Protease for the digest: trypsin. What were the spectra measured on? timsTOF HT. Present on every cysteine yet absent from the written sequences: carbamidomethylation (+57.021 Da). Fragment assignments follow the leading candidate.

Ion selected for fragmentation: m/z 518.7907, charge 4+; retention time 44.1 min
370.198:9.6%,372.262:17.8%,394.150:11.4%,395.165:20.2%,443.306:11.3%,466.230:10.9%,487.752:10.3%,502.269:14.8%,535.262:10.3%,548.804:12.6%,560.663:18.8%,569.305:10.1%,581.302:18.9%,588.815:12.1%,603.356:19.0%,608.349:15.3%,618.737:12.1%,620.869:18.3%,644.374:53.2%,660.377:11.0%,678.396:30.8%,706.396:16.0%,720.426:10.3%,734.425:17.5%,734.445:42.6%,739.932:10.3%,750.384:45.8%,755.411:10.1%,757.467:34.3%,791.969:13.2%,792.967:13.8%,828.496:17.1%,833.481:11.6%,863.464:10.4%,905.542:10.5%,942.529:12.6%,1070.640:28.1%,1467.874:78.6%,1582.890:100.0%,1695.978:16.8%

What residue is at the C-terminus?
The residue is lysine (K).

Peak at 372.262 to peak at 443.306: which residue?
Spacing 71.044 -> alanine (A), residue mass 71.037.

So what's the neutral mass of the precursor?
That works out to 2071.134 Da: (m/z − 1.00728) × 4.

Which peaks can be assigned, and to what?
y3	372.262
y4	443.306
y12^2	620.869
y6	644.374
b13-NH3^2	706.396
y14^2	734.445
y7	757.467
y8	828.496
y9	942.529
y10	1070.640
y14	1467.874
y15	1582.890
y16	1695.978

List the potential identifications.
{"VYNLDINGLKNALSNAPKK": 0.99}

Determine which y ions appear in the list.
y3, y4, y6, y7, y8, y9, y10, y12, y14, y15 and y16.